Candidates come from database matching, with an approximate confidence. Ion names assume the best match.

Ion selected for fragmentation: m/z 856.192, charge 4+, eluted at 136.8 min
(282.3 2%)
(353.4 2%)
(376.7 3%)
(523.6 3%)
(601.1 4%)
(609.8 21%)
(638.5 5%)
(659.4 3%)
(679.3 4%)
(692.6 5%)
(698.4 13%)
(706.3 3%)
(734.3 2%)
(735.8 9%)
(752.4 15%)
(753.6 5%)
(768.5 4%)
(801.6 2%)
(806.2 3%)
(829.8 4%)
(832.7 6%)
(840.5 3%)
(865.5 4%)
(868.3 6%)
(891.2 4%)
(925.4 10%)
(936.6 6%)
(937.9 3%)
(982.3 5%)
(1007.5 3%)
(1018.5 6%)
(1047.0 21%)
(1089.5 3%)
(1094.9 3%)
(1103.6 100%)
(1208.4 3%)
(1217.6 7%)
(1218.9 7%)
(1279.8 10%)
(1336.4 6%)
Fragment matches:
y3 +DM(ox)K(tmt)	638.5
y5 +IN	865.5
y6 +A	936.6
y7 +A	1007.5
y9 +PI	1217.6
y9 2+	609.8
b14 2+	925.4
b19 2+	1208.4
y4 or b4	752.4
Suggested sequence: (tmt)-DYLMSTHFWGPVANWGLPIAAINDM(ox)K(tmt) [0.99]
Modifications: a TMT 6/10/11-plex tag on the N-terminus, oxidation on M25 and a TMT 6/10/11-plex tag on K26 | Calculated monoisotopic mass: 3420.7405 Da | Intensity explained: 22% | Bonds covered: 6 of 25 | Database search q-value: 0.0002 | Source protein: Mitochondrial pyruvate carrier 1 (Mpc1, P63030)

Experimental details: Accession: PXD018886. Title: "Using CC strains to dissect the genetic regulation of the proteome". Source organism: Mus musculus. Sample conditions: material: liver; strain: Collaborative Cross inbred strains (mixed); mixed: 10 Collaborative Cross mice of both sexes plus pooled reference channel. Protease for the digest: trypsin. The measurements used Orbitrap Fusion Lumos as the mass spectrometer and CID for fragmentation. Low-resolution MS/MS; allow 0.5 m/z on fragment masses.